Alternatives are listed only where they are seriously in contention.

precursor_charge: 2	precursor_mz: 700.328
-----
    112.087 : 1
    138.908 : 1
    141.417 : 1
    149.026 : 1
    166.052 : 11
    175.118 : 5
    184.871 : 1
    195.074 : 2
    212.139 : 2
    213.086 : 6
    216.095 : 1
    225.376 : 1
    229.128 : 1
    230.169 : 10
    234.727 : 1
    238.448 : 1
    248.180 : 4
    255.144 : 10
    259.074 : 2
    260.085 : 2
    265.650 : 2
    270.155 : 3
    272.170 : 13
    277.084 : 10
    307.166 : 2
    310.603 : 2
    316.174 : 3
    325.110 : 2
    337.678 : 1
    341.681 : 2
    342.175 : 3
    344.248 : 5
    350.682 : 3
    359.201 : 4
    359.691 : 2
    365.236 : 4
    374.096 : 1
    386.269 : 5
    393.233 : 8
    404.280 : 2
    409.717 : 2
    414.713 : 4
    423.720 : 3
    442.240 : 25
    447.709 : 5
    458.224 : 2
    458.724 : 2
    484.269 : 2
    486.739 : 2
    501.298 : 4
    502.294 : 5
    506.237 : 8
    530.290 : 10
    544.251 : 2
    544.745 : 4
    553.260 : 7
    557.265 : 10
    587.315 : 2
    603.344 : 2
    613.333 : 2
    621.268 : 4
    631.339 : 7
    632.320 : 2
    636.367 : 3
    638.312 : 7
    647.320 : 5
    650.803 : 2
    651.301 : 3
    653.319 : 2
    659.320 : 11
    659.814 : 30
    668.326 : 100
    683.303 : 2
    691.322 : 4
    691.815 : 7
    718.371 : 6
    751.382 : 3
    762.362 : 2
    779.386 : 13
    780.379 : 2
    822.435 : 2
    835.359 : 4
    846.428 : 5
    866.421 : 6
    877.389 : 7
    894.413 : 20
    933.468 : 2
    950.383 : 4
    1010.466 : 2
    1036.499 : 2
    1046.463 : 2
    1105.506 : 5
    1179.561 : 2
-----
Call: (tmt)-RDYDDM(ox)SPR 0.99
Share of listed intensity explained: 53%; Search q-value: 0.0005; Observed mass: 1398.641 Da; Order not shown by the fragments: Y3-D4
Ions assigned:
parent-64^2+ 668.326
y(4)-64 442.240
b(5) 894.413
b(4) 779.386
y(2) 272.170
cleaved tag 230.169
y(2)-17 255.144
y(5)-64 557.265
y(4) 506.237
parent-17^2+ 691.815
b(5)-17 877.389
a(5) 866.421
y(1) 175.118
b(1) 386.269
b(5)^2+ 447.709
parent-18^2+ 691.322
b(2) 501.298
y(3) 359.201
y(8)-64 950.383
y(5) 621.268
y(7)-64 835.359
a(3) 636.367
y(3)-17 342.175
b(4)-17 762.362
b(2)-17 484.269
immonium R-17 112.087

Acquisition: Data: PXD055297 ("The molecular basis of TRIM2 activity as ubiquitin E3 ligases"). The study's record names Homo sapiens and Mus musculus. Sample conditions: method: TMT isobaric labelling, high pH reversed-phase fractionation, nanoLC-MS/MS DDA; fraction: fraction 3. Cleaved with trypsin. The fragmentation method was HCD.